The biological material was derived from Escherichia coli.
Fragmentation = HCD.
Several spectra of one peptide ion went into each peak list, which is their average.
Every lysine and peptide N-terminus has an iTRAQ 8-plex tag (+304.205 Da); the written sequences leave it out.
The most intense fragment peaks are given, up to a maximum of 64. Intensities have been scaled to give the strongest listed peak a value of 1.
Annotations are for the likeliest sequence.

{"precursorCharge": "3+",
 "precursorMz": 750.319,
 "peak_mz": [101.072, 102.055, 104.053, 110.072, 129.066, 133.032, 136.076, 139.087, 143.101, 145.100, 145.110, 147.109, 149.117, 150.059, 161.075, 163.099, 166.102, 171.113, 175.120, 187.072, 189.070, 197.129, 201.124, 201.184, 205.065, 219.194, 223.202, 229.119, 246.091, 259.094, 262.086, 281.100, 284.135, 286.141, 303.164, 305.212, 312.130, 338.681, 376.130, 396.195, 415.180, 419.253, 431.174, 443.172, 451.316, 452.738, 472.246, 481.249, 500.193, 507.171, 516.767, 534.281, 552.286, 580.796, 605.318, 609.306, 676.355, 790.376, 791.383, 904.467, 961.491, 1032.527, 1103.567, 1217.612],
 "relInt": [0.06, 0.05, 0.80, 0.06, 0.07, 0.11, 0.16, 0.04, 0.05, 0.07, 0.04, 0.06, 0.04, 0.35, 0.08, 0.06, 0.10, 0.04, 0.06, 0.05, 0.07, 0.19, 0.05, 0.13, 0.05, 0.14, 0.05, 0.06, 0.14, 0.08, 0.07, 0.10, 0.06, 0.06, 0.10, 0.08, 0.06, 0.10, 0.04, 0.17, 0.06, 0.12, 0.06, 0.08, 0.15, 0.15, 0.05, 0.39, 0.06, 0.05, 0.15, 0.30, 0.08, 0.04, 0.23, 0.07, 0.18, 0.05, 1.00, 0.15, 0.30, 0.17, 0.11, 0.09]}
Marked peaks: y_1 150.06; y_2 281.10; b_1 419.25; b_2 534.28; b_3 605.32; b_4 676.36; b_5 791.38; b_6 904.47; b_7 961.49; b_8 1032.53; b_9 1103.57; b_11 1217.61; internal GA-CO 101.07; internal GA 129.07; internal GM-CO 161.08; internal LG 171.11; internal DA 187.07; internal GM 189.07; internal DL-CO 201.12; internal GM[+15.9949] 205.07; internal DL 229.12; internal GGM 246.09; internal GGM[+15.9949] 262.09; internal DLG 286.14; imm M 104.05; whole tag 305.21
Hits:
1. NDAADLGAAGGMGGMGGM[+15.9949]GGMM (doubtful)
2. NDAADLGAAGGMGGM[+15.9949]GGMGGMM (doubtful)
3. NDAADLGAAGGM[+15.9949]GGMGGMGGMM (doubtful)
Too few site-determining ions to place the modification firmly.
Protein match: Chaperonin GroEL (groEL, P0A6F5) | Location: 527-548 | Species: Escherichia coli